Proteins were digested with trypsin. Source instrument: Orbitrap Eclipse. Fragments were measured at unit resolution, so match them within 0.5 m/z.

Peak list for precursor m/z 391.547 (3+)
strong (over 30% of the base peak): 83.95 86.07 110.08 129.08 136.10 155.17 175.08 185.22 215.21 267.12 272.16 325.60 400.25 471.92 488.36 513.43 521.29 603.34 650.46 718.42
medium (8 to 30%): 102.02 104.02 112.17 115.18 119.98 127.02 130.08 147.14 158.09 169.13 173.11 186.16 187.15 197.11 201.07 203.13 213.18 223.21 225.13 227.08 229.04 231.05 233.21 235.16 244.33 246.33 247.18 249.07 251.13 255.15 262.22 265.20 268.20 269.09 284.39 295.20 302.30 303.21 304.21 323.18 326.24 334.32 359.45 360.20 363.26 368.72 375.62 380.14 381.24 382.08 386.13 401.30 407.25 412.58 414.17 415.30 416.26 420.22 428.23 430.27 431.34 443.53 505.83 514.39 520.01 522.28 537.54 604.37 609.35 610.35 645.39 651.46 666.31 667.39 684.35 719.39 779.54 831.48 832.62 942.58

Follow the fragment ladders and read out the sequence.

The precursor ion at m/z 391.547 carries charge 3+, so its neutral mass is 1171.619 Da.

y ladder (C-terminus first), start = water + proton (19.018):
y1 175.08: +156.06 = R
y2 272.16: +97.08 = P
y3 400.25: +128.09 = K/Q
y4 513.43: +113.18 = L/I
y5 650.46: +137.03 = H
y6 779.54: +129.08 = E
y7 942.58: +163.04 = Y
Delta (MH+ - last y): 230.05 = a mass that would fit D + D, or E + T, or M + V

The steps fix [230.05]YEHL(K/Q)PR, where a mass stands for residues that they leave open. L is written for L/I.

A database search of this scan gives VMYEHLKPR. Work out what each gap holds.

230.05: VM, 230.109 by calculation
Calculated mass 1171.617 Da; observed 1171.619 Da.

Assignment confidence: 99%
Marked peaks: [(86.07, "L/I immonium"), (136.10, "Y immonium"), (110.08, "H immonium"), (471.92, "y7++"), (513.43, "y4"), (175.08, "y1"), (325.60, "y5++"), (650.46, "y5"), (400.25, "y3"), (272.16, "y2"), (203.13, "a2"), (537.54, "y8++"), (514.39, "y4 iso1"), (942.58, "y7"), (779.54, "y6"), (651.46, "y5 iso1"), (104.02, "M immonium"), (158.09, "y1-NH3"), (231.05, "b2"), (262.22, "b4++")]